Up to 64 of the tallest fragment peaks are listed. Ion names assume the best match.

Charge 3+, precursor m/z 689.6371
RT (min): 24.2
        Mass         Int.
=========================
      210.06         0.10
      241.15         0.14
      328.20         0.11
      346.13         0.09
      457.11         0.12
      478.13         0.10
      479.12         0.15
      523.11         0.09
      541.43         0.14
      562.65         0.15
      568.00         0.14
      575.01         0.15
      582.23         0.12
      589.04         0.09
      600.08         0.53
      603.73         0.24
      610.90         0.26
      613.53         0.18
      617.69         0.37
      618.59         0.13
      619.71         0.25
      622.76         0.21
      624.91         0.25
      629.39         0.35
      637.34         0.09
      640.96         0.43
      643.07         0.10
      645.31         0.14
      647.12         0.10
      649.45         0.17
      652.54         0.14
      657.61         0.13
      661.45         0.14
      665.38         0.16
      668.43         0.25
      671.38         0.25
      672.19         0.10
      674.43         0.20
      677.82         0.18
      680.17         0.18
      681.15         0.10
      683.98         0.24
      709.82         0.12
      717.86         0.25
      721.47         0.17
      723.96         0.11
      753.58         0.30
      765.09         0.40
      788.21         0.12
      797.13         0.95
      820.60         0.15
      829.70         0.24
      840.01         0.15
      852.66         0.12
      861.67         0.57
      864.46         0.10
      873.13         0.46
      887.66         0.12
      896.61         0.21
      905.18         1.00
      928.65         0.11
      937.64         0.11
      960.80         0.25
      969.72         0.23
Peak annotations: 905.18 y15²⁺, 797.13 y13²⁺, 861.67 y14²⁺, 640.96 b16³⁺ or y16-H2O³⁺, 753.58 y12²⁺, 717.86 y11²⁺, 969.72 y16²⁺, 674.43 y10²⁺, 649.45 y5, 840.01 b14²⁺, 241.15 b2-H2O, 645.31 b11²⁺, 541.43 y8²⁺, 709.82 b12²⁺, 457.11 b4-H2O, 328.20 b3-H2O, 346.13 b3
Best match: [+42.0106]-SESESASHEM[+15.9949]REPYLEK
Estimated confidence: confident
Competing matches: nothing close
PTMs: acetylation on the N-terminus and oxidation on M10
Formula: C85H131N23O35S
Theoretical neutral mass: 2065.8899 Da
Explained intensity: 37%

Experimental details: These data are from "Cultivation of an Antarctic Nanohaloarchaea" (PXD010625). Recorded for this sample: run type: fraction series; organism: Candidatus Nanohaloarchaeum antarcticus with Halorubrum lacusprofundi (enrichment co-culture); material: cells (whole cell protein extract); extract: SDS-PAGE gel slice, in-gel trypsin digest; fraction: gel slice above 315 kDa. Digestion protease: trypsin. Spectra from Orbitrap Fusion Lumos. Expect fragment mass errors of up to 0.5 m/z.